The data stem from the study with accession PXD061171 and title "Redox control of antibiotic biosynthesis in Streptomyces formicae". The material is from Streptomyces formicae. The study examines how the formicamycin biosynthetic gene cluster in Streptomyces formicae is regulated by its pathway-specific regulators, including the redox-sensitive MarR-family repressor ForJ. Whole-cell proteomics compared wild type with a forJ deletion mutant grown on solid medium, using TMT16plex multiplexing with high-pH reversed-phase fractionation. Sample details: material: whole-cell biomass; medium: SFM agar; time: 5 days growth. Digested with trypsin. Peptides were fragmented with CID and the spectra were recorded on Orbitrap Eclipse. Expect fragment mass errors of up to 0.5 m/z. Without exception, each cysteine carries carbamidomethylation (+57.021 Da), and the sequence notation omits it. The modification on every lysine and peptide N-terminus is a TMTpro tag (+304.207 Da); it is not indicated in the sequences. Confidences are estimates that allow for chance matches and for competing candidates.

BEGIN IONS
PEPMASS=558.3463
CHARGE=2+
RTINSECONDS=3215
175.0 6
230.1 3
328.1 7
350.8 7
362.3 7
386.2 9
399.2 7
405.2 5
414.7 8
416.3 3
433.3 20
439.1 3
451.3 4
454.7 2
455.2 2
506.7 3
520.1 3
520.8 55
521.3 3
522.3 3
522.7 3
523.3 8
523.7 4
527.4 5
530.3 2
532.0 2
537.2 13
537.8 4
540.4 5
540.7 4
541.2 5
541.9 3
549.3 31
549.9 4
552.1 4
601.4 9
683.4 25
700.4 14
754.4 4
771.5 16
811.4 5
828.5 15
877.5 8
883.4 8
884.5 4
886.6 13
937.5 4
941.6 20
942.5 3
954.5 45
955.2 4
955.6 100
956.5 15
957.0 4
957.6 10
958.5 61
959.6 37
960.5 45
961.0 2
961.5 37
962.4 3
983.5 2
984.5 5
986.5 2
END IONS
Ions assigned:
y1: 175.0
y4: 416.3
y7: 683.4
b1: 362.3
b2: 433.3
b3: 530.3
b4: 601.4
b5: 700.4
b6: 771.5
b7: 828.5
b8: 941.6
y3-NH3: 328.1
y4-NH3: 399.2
a2: 405.2
parent-H2O(2+): 549.3
b8 M+1: 942.5
Candidates, best first: {"GAPAVAGLR": 0.99}
Theoretical neutral mass: 1114.6783 Da; Error: -0.3 ppm; Bonds covered: 8 of 8; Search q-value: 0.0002; Order taken from the database: none